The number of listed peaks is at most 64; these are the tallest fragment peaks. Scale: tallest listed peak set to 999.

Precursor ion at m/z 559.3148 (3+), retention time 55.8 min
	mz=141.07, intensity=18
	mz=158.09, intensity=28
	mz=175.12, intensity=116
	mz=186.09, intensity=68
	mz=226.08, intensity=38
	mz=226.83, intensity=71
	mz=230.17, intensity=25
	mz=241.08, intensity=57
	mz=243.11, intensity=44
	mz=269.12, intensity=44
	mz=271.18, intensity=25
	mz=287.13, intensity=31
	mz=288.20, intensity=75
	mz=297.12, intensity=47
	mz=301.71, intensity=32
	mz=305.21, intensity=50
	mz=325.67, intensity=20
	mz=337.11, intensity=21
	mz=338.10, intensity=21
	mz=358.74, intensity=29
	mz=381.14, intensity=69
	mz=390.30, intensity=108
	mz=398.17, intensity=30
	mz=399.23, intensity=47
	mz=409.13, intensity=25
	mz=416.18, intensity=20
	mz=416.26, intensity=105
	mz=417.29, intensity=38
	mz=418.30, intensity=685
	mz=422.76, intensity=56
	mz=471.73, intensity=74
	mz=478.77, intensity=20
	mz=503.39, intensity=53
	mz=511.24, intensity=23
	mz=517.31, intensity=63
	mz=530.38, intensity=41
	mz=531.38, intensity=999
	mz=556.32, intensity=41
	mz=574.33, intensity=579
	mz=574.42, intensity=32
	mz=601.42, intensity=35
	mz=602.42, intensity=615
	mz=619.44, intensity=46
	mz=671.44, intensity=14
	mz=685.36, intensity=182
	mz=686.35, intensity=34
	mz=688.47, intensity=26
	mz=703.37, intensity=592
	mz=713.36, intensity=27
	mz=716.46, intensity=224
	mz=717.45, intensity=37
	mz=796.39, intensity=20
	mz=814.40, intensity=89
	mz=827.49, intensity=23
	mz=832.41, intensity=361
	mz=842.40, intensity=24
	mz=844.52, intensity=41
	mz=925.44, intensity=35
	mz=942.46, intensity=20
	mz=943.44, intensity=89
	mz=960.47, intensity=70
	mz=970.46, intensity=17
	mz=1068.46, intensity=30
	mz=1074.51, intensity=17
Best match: (tmtpro)-LLANQEEGTQIR, probability 0.99
Modified residues: a TMTpro tag on the N-terminus
Molecular formula: C65[13C]7H123N19[15N]2O24
Cleavages seen: 11 of 11
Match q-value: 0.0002
Fragment annotation: b2 (531.38), b1 (418.30), b3 (602.42), y6 (703.37), y5 (574.33), y7 (832.41), b4 (716.46), y6-H2O (685.36), y1 (175.12), a1 (390.30), y3 (416.26), y7-H2O (814.40), y8-NH3 (943.44), y2 (288.20), y8-H2O++ (471.73), y8 (960.47), internal AN (186.09), y4 (517.31), a2 (503.39), tag ion (305.21), y3-NH3 (399.23), internal GTQ-H2O (269.12), internal NQ (243.11), y5-H2O (556.32), b5 (844.52), a3 (574.42), internal GTQ (287.13), y1-NH3 (158.09), a4 (688.47), y2-NH3 (271.18), b5-NH3 (827.49), internal EGTQ (416.18), y8-H2O (942.46), y9 (1074.51)

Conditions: Cleavage enzyme: trypsin. MS instrument: Orbitrap Fusion Lumos.